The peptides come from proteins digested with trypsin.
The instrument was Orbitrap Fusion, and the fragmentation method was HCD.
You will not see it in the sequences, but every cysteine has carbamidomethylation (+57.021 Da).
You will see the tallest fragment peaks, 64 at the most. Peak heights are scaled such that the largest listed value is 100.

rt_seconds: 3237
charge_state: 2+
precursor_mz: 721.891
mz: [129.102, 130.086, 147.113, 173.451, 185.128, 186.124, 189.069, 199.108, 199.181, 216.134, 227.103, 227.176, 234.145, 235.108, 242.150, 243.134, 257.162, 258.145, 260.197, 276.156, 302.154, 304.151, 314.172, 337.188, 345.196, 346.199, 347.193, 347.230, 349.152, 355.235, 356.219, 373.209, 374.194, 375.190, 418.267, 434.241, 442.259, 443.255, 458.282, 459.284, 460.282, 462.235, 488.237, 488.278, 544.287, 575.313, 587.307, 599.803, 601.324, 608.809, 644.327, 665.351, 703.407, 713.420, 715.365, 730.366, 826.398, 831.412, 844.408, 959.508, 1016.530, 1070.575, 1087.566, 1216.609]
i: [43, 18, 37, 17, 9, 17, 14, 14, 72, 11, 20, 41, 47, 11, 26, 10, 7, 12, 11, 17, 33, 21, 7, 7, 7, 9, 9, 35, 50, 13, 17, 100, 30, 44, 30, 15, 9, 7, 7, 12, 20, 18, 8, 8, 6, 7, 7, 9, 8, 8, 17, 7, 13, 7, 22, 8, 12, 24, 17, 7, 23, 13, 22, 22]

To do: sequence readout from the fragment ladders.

Precursor m/z = 721.891, charge = 2+, neutral mass = 1441.767 Da.

y series, C-terminal end first, starting from the mass of water plus a proton (19.018):
y1 147.113: +128.095 = K
y2 276.156: +129.043 = E
y3 373.209: +97.053 = P
y4 488.237: +115.028 = D
y5 601.324: +113.087 = L/I
y6 730.366: +129.042 = E
y7 831.412: +101.046 = T
y8 959.508: +128.096 = K
y9 1016.530: +57.022 = G
y10 1087.566: +71.036 = A
y11 1216.609: +129.043 = E
End of the y ladder to MH+: 226.17 = a gap consistent with L/I + L/I

b series, N-terminal residue first, counted from a proton (1.007):
b2 227.176: +226.169 = a gap consistent with L/I + L/I
b3 356.219: +129.043 = E
b 713.420: +357.201 = unidentified residues
b 1070.575: +357.155 = unidentified residues
Gap between the last b ion and the whole peptide (MH+, less water): 354.19 = unidentified residues

Putting the steps together: <226.169>EAGKTELDPEK. This is not a full sequence. Leu and Ile weigh the same, so both are written L.

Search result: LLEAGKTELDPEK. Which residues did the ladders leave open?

Gap 226.169 -> LL (226.168)
Calculated mass 1441.766 Da; observed 1441.767 Da.

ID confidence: 99%
Matched peaks: 373.209 y3+, 199.181 a2+, 129.102 y1-H2O+, 227.176 b2+, 147.113 y1+, 831.412 y7+, 1016.530 y9+, 1216.609 y11+, 1087.566 y10+, 227.103 internal PE, 130.086 y1-NH3+, 186.124 internal GK, 356.219 b3+, 276.156 y2+, 199.108 internal PE-CO, 1070.575 b10+, 258.145 y2-H2O+, 243.134 internal LE, 599.803 y11-H2O++, 488.237 y4+, 601.324 y5+, 608.809 y11++, 730.366 y6+, 959.508 y8+, 665.351 y12++, 257.162 internal AGK, 314.172 internal LEA, 575.313 b11-H2O++, 713.420 b7+, 544.287 y10++